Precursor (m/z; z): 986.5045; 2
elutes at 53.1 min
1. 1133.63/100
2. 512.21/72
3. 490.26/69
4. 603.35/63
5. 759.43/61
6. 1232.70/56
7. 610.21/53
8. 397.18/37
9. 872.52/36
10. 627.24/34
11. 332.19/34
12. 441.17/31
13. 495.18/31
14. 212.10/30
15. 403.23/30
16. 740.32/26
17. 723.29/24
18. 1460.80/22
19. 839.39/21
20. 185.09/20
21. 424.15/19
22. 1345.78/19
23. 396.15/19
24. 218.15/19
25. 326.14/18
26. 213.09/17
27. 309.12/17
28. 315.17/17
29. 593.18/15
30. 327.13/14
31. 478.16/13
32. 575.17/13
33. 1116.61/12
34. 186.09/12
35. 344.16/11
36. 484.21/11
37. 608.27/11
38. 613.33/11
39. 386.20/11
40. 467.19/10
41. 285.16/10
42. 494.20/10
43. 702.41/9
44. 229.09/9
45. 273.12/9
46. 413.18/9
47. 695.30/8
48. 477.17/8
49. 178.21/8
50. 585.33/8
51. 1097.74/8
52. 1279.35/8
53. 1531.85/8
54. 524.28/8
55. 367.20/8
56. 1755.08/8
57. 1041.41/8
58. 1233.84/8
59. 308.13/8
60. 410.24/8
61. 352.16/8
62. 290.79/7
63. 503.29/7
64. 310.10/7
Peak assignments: 1133.63 is y11, 512.21 is b5, 490.26 is y5, 603.35 is y6, 759.43 is y8, 1232.70 is y12, 610.21 is b6-NH3, 397.18 is internal PNNA, 872.52 is y9, 627.24 is b6, 332.19 is y3, 441.17 is b4, 495.18 is b5-NH3, 212.10 is internal PN, 403.23 is y4, 740.32 is b7, 723.29 is b7-NH3, 1460.80 is y14, 839.39 is b8, 185.09 is a2, 424.15 is b4-NH3, 1345.78 is y13, 218.15 is y2, 326.14 is internal PNN, 213.09 is b2, 309.12 is b3-H2O, 315.17 is y3-NH3, 327.13 is b3, 1116.61 is y11-NH3, 186.09 is internal NA, 344.16 is internal SANA, 484.21 is a5, 386.20 is y4-NH3, 285.16 is internal NLG, 494.20 is b5-H2O, 702.41 is y7, 229.09 is internal NN, 273.12 is internal SAN, 413.18 is a4, 585.33 is y6-H2O, 1531.85 is y15, 310.10 is b3-NH3
Shortlist:
1. DPNNADLVFNLGVLSANAK (secure, 99%)
Modifications: none | Formula: C86H138N24O29 | Monoisotopic mass: 1971.0062 Da | Precursor mass error: -5.9 ppm | Bond coverage: 15 of 18 | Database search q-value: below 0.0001

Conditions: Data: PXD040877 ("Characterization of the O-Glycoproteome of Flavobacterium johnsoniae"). Source organism: Flavobacterium johnsoniae UW101. Sample details: strain: UW101; extract: SDS-PAGE gel bands, trypsin digest. Digested with trypsin. The experiment used Orbitrap Fusion Lumos as its mass spectrometer.